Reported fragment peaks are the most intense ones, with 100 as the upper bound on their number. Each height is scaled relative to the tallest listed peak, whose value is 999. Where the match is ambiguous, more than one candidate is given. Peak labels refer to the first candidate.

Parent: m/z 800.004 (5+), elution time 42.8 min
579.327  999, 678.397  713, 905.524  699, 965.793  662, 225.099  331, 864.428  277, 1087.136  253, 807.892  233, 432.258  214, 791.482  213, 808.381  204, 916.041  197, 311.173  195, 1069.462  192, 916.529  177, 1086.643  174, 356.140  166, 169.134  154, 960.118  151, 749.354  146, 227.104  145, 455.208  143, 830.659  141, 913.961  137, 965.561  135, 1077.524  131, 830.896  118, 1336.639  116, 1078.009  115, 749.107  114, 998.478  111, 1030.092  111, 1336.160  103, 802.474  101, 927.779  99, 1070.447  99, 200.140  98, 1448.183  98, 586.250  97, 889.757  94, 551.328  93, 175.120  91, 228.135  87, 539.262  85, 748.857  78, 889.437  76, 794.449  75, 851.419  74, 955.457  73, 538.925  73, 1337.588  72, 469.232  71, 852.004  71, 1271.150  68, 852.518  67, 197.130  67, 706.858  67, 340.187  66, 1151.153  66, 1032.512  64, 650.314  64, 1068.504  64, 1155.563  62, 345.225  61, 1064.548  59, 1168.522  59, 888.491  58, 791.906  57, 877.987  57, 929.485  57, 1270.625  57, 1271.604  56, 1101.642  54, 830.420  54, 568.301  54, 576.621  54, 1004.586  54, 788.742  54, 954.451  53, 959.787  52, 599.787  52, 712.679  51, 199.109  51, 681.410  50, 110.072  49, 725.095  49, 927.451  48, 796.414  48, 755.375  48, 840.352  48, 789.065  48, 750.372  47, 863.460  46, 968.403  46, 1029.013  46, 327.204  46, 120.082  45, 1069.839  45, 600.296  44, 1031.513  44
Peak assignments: 110.072: imm H, 120.082: imm F, 169.134: int(PV-CO), 175.120: y(1), 197.130: int(PV), 200.140: int(NL-CO), 225.099: b(2), 228.135: int(NL), 311.173: int(PVN), 327.204: int(VNL), 345.225: y(3), 356.140: b(3), 432.258: y(4), 455.208: b(4), 538.925: b(15)+++, 539.262: b(15)+++ isotope, 551.328: y(10)++, 576.621: b(16)+++, 579.327: y(5), 586.250: b(5), 599.787: b(11)++, 650.314: b(12)++, 678.397: y(6), 706.858: b(13)++, 750.372: b(14)++, 755.375: b(21)+++, 791.482: y(7), 807.892: b(15)++, 864.428: b(16)++, 888.491: y(8)-NH3, 889.437: b(25)+++, 905.524: y(8), 913.961: b(17)++, 927.451: b(26)+++, 927.779: b(26)+++ isotope, 965.793: b(27)+++, 1004.586: y(9), 1101.642: y(10), 1448.183: b(27)++
Candidates, best first: {"SHMVMPHGIHATISDLVTQAHVGMDNDPVNLVFSAVR": "99%"}
Monoisotopic mass: 3994.9604 Da
Matched intensity: 56%
Bonds covered: 23 of 36
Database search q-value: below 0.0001
Precursor neutral mass: 3994.984 Da
Stretches of unproven order: S1-H2, P6-A11, T18-H21, V22-D25, A35-V36

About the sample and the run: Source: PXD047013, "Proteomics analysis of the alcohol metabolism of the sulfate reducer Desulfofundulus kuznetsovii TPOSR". The sample was sourced from Desulfofundulus sp. TPOSR. The sample: strain: TPOSR (DSM 110707); genome: GCF_011393055.1; material: cells; treatment: lactate (20 mM) as electron donor; time: mid-exponential phase. Cleavage enzyme: trypsin. The peptide ions were fragmented by HCD; the mass spectrometer was Orbitrap Exploris 480.